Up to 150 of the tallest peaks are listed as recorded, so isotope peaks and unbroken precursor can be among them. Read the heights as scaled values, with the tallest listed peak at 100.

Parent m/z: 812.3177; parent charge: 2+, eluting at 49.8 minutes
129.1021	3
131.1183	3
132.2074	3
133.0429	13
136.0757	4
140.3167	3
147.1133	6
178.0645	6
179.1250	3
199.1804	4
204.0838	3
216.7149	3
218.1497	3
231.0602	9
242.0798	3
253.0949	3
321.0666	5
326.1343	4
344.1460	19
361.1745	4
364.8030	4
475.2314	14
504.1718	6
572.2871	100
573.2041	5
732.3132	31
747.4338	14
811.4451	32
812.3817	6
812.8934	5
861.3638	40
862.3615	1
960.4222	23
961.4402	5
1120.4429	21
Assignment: DDLC[Carbamidomethyl]C[Carbamidomethyl]VEC[Carbamidomethyl]PPC[Carbamidomethyl]AK
Reliability: very strong, 99%
PTMs: carbamidomethylation on C4, carbamidomethylation on C5, carbamidomethylation on C8 and carbamidomethylation on C11; Molecular formula: C63H102N18O24S4; Calculated mass: 1622.6197 Da; Error: +0.7 ppm; Explained intensity: 72%; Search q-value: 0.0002; Residues the ladder does not order: P10-C11
Annotation: 147.11 y1 +K, 218.15 y2 +A, 475.23 y4 +PC[Carbamidomethyl], 572.29 y5 +P, 732.31 y6 +C[Carbamidomethyl], 861.36 y7 +E, 960.42 y8 +V, 1120.44 y9 +C[Carbamidomethyl], 231.06 b2 +DD, 344.15 b3 +L, 504.17 b4 +C[Carbamidomethyl], 129.10 y1-H2O, 326.13 b3-H2O, 321.07 internal C[Carbamidomethyl]C[Carbamidomethyl], 133.04 imm C(cam), 862.36 y7 M+1

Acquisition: Organism(s): Drosophila melanogaster. Digestion protease: trypsin. Acquisition instrument: Q Exactive.